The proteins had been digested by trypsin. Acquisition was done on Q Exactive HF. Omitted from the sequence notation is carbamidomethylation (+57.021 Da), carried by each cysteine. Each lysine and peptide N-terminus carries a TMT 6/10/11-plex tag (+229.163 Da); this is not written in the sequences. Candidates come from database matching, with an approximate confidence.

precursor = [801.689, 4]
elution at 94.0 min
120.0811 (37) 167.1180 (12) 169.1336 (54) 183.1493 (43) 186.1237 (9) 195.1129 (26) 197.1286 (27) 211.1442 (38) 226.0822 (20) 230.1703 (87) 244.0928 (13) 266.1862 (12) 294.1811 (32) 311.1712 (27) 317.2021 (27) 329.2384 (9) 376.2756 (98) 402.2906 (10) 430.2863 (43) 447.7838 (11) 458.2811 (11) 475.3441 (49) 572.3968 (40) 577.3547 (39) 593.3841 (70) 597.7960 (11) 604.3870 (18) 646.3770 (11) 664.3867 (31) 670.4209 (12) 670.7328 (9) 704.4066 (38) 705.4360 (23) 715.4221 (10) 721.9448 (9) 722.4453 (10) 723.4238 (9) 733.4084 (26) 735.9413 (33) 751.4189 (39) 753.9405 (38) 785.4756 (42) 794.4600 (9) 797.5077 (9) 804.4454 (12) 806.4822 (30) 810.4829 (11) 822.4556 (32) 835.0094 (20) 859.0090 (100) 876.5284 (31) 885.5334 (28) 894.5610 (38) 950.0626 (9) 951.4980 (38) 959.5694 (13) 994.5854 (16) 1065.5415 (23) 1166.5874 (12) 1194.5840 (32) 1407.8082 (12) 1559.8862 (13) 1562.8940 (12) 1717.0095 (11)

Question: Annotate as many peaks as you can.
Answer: 376.2756 is y1; 475.3441 is y2; 572.3968 is y3; 797.5077 is y5; 894.5610 is y6; 447.7838 is y6 2+; 1407.8082 is y10; 704.4066 is y10 2+; 753.9405 is y11 2+; 810.4829 is y12 2+; 1717.0095 is y13; 859.0090 is y13 2+; 670.7328 is y16 3+; 317.2021 is b1; 430.2863 is b2; 577.3547 is b3; 664.3867 is b4; 751.4189 is b5; 822.4556 is b6; 951.4980 is b7; 1065.5415 is b8; 1194.5840 is b9; 646.3770 is b4-H2O; 733.4084 is b5-H2O; 804.4454 is b6-H2O; 402.2906 is a2; 723.4238 is a5; 794.4600 is a6; 1166.5874 is a9; 167.1180 is internal PP-CO; 169.1336 is internal PV-CO; 183.1493 is internal PL-CO; 195.1129 is internal PP; 197.1286 is internal PV; 211.1442 is internal PL; 226.0822 is internal EN-H2O; 244.0928 is internal EN; 294.1811 is internal PPV; 120.0811 is imm F; 230.1703 is whole tag

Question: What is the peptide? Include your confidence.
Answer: SLFSSAENEPPVPLVGNWRPPQPVK
Conf.: 90%
Close rivals: none

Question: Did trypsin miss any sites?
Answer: None.

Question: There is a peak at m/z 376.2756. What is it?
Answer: At m/z 376.2756: y1, corresponding to the last residue (K), charge 1+.